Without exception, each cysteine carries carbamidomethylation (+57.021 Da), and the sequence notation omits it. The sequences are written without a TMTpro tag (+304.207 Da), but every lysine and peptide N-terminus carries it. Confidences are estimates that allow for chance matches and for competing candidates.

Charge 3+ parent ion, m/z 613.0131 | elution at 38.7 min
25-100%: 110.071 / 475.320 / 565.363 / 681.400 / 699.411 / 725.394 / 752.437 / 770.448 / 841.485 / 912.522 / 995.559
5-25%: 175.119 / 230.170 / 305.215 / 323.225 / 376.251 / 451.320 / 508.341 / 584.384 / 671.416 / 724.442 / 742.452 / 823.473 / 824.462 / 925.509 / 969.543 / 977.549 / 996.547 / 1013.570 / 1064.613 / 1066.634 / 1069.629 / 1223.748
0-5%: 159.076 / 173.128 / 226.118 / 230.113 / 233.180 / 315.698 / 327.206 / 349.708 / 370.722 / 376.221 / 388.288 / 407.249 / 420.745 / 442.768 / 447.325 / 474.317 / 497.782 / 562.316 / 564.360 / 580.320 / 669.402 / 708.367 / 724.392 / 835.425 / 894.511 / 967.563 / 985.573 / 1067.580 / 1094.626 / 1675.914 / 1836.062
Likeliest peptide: AVHSAAATVCGGK
Certainty: 0.99
Competing matches: none found
PTMs: only the fixed ones | Formula: C66[13C]14H135N19[15N]4O23S | Calculated monoisotopic mass: 1836.0173 Da | Precursor error: +0.1 ppm | Share of listed intensity explained: 84% | Organism: Rattus norvegicus | Measured neutral mass: 1836.017 Da | Stretches of unproven order: H3-S4
Peak labels: 451.320 y1, 508.341 y2, 565.363 y3, 725.394 y4, 824.462 y5, 925.509 y6, 996.547 y7, 1067.580 y8, 376.251 b1, 475.320 b2, 699.411 b4, 770.448 b5, 841.485 b6, 912.522 b7, 1013.570 b8, 708.367 y4-NH3, 681.400 b4-H2O, 752.437 b5-H2O, 823.473 b6-H2O, 894.511 b7-H2O, 995.559 b8-H2O, 1094.626 b9-H2O, 447.325 a2, 584.384 a3, 671.416 a4, 742.452 a5, 985.573 a8, 159.076 internal-SA, 230.113 internal-SAA, 110.071 imm. H, 305.215 intact tag

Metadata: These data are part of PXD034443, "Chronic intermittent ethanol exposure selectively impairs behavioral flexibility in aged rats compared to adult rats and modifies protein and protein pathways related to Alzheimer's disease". The sample was taken from Rattus norvegicus. Sample conditions: material: hippocampus; time: young adult (8 weeks old at start); tmt mix: ethanol gavage and water gavage rats; fraction: 8. Digestion: trypsin. Mass spectrometer: Q Exactive HF.